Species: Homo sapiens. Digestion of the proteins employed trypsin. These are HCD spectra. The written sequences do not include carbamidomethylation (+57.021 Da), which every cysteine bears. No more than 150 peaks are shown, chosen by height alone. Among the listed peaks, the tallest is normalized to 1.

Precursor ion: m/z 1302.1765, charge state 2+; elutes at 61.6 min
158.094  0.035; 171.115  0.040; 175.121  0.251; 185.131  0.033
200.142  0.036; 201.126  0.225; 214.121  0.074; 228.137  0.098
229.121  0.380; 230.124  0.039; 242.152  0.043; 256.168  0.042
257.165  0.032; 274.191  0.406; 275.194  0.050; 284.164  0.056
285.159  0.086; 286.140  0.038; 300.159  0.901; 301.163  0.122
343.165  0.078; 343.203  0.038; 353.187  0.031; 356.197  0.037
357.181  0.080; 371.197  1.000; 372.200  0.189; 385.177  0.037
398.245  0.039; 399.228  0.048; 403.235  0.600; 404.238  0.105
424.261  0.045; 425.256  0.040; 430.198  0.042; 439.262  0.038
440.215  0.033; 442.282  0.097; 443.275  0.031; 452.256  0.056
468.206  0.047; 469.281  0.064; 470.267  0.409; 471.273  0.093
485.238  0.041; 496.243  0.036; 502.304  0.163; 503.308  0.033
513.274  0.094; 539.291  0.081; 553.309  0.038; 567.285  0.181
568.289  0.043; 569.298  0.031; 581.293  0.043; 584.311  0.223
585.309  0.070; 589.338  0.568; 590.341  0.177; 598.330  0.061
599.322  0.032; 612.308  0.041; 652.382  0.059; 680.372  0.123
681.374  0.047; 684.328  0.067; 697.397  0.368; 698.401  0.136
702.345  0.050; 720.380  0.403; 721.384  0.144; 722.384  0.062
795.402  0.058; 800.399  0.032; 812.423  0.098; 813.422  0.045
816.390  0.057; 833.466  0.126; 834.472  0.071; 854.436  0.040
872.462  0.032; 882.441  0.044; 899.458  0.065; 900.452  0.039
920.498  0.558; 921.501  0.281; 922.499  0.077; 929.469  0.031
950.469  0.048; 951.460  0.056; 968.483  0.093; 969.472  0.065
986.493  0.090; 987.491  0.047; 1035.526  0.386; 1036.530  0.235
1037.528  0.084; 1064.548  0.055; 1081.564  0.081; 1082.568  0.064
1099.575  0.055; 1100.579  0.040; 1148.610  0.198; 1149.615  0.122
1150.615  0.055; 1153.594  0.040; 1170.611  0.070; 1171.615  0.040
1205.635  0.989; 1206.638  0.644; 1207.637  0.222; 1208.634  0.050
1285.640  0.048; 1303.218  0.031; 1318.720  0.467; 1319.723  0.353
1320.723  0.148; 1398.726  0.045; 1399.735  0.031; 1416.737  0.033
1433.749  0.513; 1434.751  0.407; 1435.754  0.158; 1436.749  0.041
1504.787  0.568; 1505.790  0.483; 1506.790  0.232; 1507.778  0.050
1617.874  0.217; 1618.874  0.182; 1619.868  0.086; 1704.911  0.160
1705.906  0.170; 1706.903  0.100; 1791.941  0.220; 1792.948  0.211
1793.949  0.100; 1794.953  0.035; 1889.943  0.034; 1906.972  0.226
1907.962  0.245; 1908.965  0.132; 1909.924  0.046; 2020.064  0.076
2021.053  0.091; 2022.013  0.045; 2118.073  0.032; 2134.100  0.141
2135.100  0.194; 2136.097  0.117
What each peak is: 158.094 -> y1-NH3; 171.115 -> int(AV); 175.121 -> y1; 185.131 -> int(LA); 200.142 -> int(NL-CO); 201.126 -> a2; 214.121 -> int(VN); 228.137 -> int(NL); 229.121 -> b2; 230.124 -> b2 M+1; 242.152 -> int(AAV); 256.168 -> int(LAA); 257.165 -> y2-NH3; 274.191 -> y2; 275.194 -> y2 M+1; 285.159 -> int(AVN); 300.159 -> b3; 301.163 -> b3 M+1; 343.165 -> int(NLD); 343.203 -> a4; 353.187 -> b4-H2O; 356.197 -> int(AAVN); 357.181 -> int(ADLG); 371.197 -> b4; 372.200 -> b4 M+1; 398.245 -> int(AVNL); 399.228 -> int(DLGL); 403.235 -> y3; 404.238 -> y3 M+1; 430.198 -> int(NLDS); 452.256 -> b5-H2O; 470.267 -> b5; 471.273 -> b5 M+1; 502.304 -> y4; 503.308 -> y4 M+1; 567.285 -> b6-NH3; 568.289 -> b6-NH3 M+1; 569.298 -> b6-NH3 M+2; 584.311 -> b6; 585.309 -> b6 M+1; 589.338 -> y5; 590.341 -> y5 M+1; 680.372 -> b7-NH3; 681.374 -> b7-NH3 M+1; 697.397 -> b7; 698.401 -> b7 M+1; 720.380 -> y6; 721.384 -> y6 M+1; 722.384 -> y6 M+2; 795.402 -> b8-NH3; 812.423 -> b8; 813.422 -> b8 M+1; 833.466 -> y7; 834.472 -> y7 M+1; 899.458 -> b9; 920.498 -> y8; 921.501 -> y8 M+1; 922.499 -> y8 M+2; 968.483 -> b10-H2O; 969.472 -> b10-NH3; 986.493 -> b10; 987.491 -> b10 M+1; 1035.526 -> y9; 1036.530 -> y9 M+1; 1037.528 -> y9 M+2; 1081.564 -> b11-H2O; 1082.568 -> b11-H2O M+1; 1099.575 -> b11; 1100.579 -> b11 M+1; 1148.610 -> y10; 1149.615 -> y10 M+1; 1150.615 -> y10 M+2; 1153.594 -> b12-NH3; 1170.611 -> b12; 1171.615 -> b12 M+1; 1205.635 -> y11; 1206.638 -> y11 M+1; 1207.637 -> y11 M+2; 1208.634 -> y11 M+3; 1285.640 -> b13; 1318.720 -> y12; 1319.723 -> y12 M+1; 1320.723 -> y12 M+2; 1398.726 -> b14; 1399.735 -> b14 M+1; 1433.749 -> y13; 1434.751 -> y13 M+1; 1435.754 -> y13 M+2; 1436.749 -> y13 M+3; 1504.787 -> y14; 1505.790 -> y14 M+1; 1506.790 -> y14 M+2; 1617.874 -> y15; 1618.874 -> y15 M+1; 1619.868 -> y15 M+2; 1704.911 -> y16; 1705.906 -> y16 M+1; 1706.903 -> y16 M+2; 1791.941 -> y17; 1792.948 -> y17 M+1; 1793.949 -> y17 M+2; 1794.953 -> y17 M+3; 1889.943 -> y18-NH3; 1906.972 -> y18; 1907.962 -> y18 M+1; 1908.965 -> y18 M+2; 2020.064 -> y19; 2021.053 -> y19 M+1; 2134.100 -> y20; 2135.100 -> y20 M+1; 2136.097 -> y20 M+2
Best hit: DLAAVNLDSSLADLGLDSLMSVEVR
Estimated probability: 99%
Alternative assignments: n/a
Mods: none
Formula: C110H187N29O41S
Calculated monoisotopic mass: 2602.3160 Da
Intensity explained: 92%
Source protein: Fatty acid synthase (FASN, P49327)
Protein positions: 2139-2163
Organism: Homo sapiens
Observed mass: 2602.338 Da